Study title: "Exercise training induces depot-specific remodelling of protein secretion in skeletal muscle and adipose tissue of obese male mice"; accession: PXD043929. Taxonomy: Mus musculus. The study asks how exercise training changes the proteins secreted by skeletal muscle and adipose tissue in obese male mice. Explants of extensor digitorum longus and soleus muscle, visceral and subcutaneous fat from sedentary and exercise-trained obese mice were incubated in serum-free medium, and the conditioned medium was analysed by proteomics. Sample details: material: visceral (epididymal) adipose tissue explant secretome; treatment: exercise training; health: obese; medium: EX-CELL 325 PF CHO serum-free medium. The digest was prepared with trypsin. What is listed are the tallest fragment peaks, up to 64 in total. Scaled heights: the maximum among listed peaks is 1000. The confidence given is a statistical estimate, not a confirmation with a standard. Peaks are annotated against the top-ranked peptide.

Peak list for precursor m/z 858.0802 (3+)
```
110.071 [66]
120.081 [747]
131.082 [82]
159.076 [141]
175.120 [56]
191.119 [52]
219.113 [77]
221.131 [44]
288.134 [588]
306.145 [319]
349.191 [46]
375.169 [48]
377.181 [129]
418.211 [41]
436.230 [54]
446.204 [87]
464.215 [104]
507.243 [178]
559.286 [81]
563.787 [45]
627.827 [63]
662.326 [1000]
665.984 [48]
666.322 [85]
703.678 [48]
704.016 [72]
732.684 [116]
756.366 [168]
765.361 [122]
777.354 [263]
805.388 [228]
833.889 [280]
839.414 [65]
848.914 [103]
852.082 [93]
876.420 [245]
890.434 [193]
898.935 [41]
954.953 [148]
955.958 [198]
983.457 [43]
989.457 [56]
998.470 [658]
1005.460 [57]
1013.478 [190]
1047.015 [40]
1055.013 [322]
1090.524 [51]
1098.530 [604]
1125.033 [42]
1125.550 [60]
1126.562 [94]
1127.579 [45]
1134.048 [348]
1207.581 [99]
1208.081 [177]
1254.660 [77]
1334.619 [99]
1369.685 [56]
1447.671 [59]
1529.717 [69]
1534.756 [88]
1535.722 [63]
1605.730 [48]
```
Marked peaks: 662.326 [y5] | 120.081 [imm(F)] | 998.470 [y16++] | 1098.530 [y18++] | 288.134 [b3-H2O] | 1134.048 [y19++] | 1055.013 [y17++] | 306.145 [b3] | 833.889 [y13++] | 777.354 [y6] | 876.420 [y7] | 805.388 [y20+++] | 955.958 [b17++] | 890.434 [y14++] | 1013.478 [y8] | 507.243 [y8++] | 1208.081 [y20++ iso1] | 756.366 [y19+++] | 954.953 [y15++] | 159.076 [b2] | 377.181 [b4] | 765.361 [y12++] | 464.215 [b5] | 848.914 [b15++] | 1207.581 [y20++] | 1126.562 [y9] | 852.082 [precursor-H2O+++] | 446.204 [b5-H2O] | 131.082 [a2] | 559.286 [b6-H2O] | 219.113 [FA internal] | 1254.660 [y10] | 1529.717 [y12] | 110.071 [imm(H)] | 627.827 [y10++] | 1369.685 [y11] | 175.120 [y1] | 989.457 [y16-H2O++] | 436.230 [y3] | 191.119 [FA-CO internal] | 563.787 [y9++] | 1125.033 [y19-H2O++]
Shortlist:
1. GTFASLSELHC[+57.0215]DKLHVDPENFR [99%]
Modifications: carbamidomethylation on C11 | Molecular formula: C112H170N32O36S | Calculated monoisotopic mass: 2571.2176 Da | Precursor error: +0.4 ppm | Share of listed intensity explained: 87% | Measured neutral mass: 2571.219 Da